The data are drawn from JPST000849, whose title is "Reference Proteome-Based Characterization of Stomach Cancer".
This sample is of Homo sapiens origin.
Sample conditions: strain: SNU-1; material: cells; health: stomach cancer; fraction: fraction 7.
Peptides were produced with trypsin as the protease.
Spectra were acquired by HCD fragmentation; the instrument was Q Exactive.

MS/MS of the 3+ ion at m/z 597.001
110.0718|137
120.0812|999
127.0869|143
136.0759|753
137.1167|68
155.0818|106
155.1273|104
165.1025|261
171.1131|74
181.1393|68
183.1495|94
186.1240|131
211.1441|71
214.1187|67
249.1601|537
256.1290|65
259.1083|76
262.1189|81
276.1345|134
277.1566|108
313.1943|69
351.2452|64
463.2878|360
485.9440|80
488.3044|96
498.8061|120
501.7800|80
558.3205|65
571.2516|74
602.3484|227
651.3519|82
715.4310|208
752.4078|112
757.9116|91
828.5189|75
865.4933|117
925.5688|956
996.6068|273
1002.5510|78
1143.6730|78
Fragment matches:
y1 +R[+6.0201]	181.1393
y3 +VA	351.2452
y4 +H	488.3044
y5 +N	602.3484
y6 +I	715.4310
y7 +I	828.5189
y8 +P	925.5688
y8²⁺	463.2878
y9 +A	996.6068
y9²⁺	498.8061
y10 +F	1143.6730
y13³⁺ +PTN	485.9440
b2 +LY	277.1566
a2	249.1601
int. GP-CO	127.0869
int. GP	155.0818
int. VA	171.1131
int. PI-CO	183.1495
int. PI	211.1441
int. GPT	256.1290
int. NF	262.1189
Imm-H	110.0718
Imm-F	120.0812
Imm-Y	136.0759
Possible peptides:
1) LYGPTNFAPIINHVAR[+6.0201] (0.99)
Modifications: a heavy SILAC label on R16; Elemental formula: C77[13C]6H127N23O21; Calculated mass: 1787.9778 Da; Matched intensity: 78%; Bond coverage: 11 of 15; Species: Homo sapiens; Precursor neutral mass: 1787.981 Da; Order not fixed by the main ion series: L1-Y2, P4-N6, V14-A15